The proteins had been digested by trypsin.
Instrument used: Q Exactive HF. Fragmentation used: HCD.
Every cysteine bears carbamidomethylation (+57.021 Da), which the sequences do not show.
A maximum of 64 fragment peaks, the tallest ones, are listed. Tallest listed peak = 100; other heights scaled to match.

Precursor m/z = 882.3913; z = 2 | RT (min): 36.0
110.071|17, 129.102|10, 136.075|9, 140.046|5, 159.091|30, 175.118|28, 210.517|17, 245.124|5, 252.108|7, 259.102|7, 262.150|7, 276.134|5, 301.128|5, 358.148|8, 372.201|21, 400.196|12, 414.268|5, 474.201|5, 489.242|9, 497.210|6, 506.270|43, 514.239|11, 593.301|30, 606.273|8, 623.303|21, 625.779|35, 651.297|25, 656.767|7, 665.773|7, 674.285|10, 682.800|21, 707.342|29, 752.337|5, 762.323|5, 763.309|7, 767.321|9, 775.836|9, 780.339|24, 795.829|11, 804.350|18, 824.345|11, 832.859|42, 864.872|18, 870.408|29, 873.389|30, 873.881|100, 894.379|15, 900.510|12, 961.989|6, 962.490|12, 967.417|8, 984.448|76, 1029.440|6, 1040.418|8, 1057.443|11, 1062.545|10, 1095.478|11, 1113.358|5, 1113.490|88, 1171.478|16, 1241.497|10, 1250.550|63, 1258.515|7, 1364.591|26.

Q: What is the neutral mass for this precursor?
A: That works out to 1762.768 Da: (m/z − 1.00728) × 2.

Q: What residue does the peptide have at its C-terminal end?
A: Arginine, R.

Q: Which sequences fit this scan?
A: VGGWNHENYNSPFSR
Assignment confidence: confident, 99%

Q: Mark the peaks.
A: H immonium at 110.071; a2 at 129.102; Y immonium at 136.075; W immonium at 159.091; y1 at 175.118; y2-NH3 at 245.124; int NH at 252.108; y2 at 262.150; int WN at 301.128; int GWN at 358.148; a4 at 372.201; b4 at 400.196; y4-NH3 at 489.242; b5-NH3 at 497.210; y4 at 506.270; b5 at 514.239; y5 at 593.301; a6 at 623.303; y10^2+ at 625.779; b6 at 651.297; y11-NH3^2+ at 674.285; y11^2+ at 682.800; y6 at 707.342; b7-H2O at 762.323; b7-NH3 at 763.309; y12-NH3^2+ at 767.321; y12^2+ at 775.836; b7 at 780.339; y13-NH3^2+ at 795.829; y13^2+ at 804.350; y14-NH3^2+ at 824.345; y14^2+ at 832.859; y7 at 870.408; precursor-H2O^2+ at 873.389; precursor-NH3^2+ at 873.881; b8 at 894.379; y8-NH3 at 967.417; y8 at 984.448; b9-NH3 at 1040.418; b9 at 1057.443; y9-H2O at 1095.478; y9 at 1113.490; b10 at 1171.478; b11-NH3 at 1241.497; y10 at 1250.550; b11 at 1258.515; y11 at 1364.591

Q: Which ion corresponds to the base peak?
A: The peak at m/z 873.881 is the ion precursor-NH3^2+, which here means the whole peptide after loss of ammonia.

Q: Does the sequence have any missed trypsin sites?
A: None were missed.

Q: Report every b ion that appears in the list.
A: b4, b5, b6, b7, b8, b9, b10 and b11.

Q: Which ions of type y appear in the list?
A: y1, y2, y4, y5, y6, y7, y8, y9, y10, y11, y12, y13 and y14.